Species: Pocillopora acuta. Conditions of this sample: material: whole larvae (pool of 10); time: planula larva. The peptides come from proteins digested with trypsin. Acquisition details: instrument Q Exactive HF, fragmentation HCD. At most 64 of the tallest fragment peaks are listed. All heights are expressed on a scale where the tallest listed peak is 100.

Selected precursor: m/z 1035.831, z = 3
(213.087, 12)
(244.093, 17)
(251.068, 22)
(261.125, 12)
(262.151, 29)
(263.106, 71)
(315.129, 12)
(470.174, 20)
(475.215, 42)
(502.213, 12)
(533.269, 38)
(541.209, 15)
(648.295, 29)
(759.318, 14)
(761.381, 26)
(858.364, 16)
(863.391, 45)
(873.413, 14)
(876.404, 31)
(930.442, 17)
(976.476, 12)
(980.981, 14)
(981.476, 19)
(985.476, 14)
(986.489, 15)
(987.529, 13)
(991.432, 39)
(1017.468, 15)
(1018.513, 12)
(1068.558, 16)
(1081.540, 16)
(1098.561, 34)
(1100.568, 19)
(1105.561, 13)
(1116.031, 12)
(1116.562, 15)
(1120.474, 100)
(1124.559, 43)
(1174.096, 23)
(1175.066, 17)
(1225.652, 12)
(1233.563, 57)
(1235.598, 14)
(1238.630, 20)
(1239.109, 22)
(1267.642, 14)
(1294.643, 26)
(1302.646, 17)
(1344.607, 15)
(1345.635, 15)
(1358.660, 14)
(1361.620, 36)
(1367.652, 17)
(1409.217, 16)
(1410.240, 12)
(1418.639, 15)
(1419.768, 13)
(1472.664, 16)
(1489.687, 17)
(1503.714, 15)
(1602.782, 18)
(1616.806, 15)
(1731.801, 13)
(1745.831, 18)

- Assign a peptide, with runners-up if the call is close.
  AAETEQEVSSLTKELQQIEDDLDAAESR
Match confidence: near certain, 99%

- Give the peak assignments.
  262.151 (y2); 502.213 (b5); 533.269 (y5); 648.295 (y6); 759.318 (b7); 761.381 (y7); 876.404 (y8); 930.442 (y16++); 980.981 (y17++); 981.476 (y17++ iso1); 991.432 (y9); 1116.031 (y20-NH3++); 1120.474 (y10); 1124.559 (y20++); 1174.096 (y21++); 1233.563 (y11); 1238.630 (y22++); 1302.646 (y23++); 1344.607 (y12-NH3); 1358.660 (y24-NH3++); 1361.620 (y12); 1472.664 (y13-NH3); 1489.687 (y13); 1503.714 (b14); 1602.782 (y14); 1616.806 (b15); 1731.801 (y15)

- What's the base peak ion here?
  m/z 1120.474 = y10; the last 10 residues (EDDLDAAESR), charge 1+.